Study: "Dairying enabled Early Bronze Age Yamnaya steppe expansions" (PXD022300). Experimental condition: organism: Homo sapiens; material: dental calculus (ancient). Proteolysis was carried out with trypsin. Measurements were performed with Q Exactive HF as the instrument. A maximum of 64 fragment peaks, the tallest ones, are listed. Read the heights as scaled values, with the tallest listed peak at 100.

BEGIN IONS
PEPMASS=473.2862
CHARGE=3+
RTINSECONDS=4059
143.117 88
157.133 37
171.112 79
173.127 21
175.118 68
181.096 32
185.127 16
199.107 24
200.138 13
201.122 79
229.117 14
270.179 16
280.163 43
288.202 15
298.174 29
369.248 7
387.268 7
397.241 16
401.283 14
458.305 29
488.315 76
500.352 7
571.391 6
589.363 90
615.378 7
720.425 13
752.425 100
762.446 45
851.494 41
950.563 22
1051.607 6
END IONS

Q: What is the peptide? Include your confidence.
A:
#1 GIVPTVVYTSLLR [very strong, 99%]

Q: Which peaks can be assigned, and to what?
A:
175.118	y(1)
288.202	y(2)
401.283	y(3)
488.315	y(4)
589.363	y(5)
752.425	y(6)
851.494	y(7)
950.563	y(8)
1051.607	y(9)
171.112	b(2)
270.179	b(3)
143.117	a(2)
173.127	int. TV-CO
181.096	int. PT-H2O
199.107	int. PT
201.122	int. TV
280.163	int. VPT-H2O
298.174	int. VPT
397.241	int. VPTV

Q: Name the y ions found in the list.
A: y1, y2, y3, y4, y5, y6, y7, y8 and y9.

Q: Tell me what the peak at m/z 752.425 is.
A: m/z 752.425, ion y(6), the last 6 residues (YTSLLR), charge 1+.

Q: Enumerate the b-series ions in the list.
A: b2 and b3.

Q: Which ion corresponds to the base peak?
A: The signal at m/z 752.425 is annotated y(6): the last 6 residues (YTSLLR), charge 1+.